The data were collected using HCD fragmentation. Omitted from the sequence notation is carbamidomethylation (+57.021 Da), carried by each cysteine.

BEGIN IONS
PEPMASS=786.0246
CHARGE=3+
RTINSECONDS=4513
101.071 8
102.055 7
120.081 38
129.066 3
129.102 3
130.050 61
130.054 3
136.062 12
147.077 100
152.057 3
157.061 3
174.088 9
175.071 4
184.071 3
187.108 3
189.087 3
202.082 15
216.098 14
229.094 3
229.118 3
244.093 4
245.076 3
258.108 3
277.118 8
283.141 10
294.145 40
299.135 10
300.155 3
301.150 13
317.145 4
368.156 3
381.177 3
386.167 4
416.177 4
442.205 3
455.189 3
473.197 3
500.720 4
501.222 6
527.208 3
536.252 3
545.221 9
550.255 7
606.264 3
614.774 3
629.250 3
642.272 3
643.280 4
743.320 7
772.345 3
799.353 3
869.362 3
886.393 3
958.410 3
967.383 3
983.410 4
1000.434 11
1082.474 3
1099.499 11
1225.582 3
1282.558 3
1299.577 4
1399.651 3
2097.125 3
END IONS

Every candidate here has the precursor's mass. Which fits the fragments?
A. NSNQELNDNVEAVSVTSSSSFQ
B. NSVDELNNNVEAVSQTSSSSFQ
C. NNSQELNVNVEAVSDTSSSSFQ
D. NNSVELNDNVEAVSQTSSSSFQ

Which one? B, NSVDELNNNVEAVSQTSSSSFQ.

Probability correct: 0.99
Assignments: y1 147.077, y2 294.145, y3 381.177, y6 642.272, y7 743.320, y9 958.410, b2 202.082, b3 301.150, b4 416.177, b5 545.221, b7 772.345, b8 886.393, b9 1000.434, b10 1099.499, b12 1299.577, y1-H2O 129.066, y1-NH3 130.050, y2-NH3 277.118, b2-H2O 184.071, b3-H2O 283.141, b5-H2O 527.208, b8-NH3 869.362, b9-NH3 983.410, b10-NH3 1082.474, b12-NH3 1282.558, a2 174.088, internal SS-H2O 157.061, internal SS 175.071, internal SV 187.108, internal TS 189.087, internal SQ 216.098, internal NN 229.094, internal VE 229.118, internal DE 245.076, internal SQT-H2O 299.135, internal VEA 300.155, internal SQT 317.145, internal NNNV 442.205, Imm-Q 101.071, Imm-E 102.055, Imm-F 120.081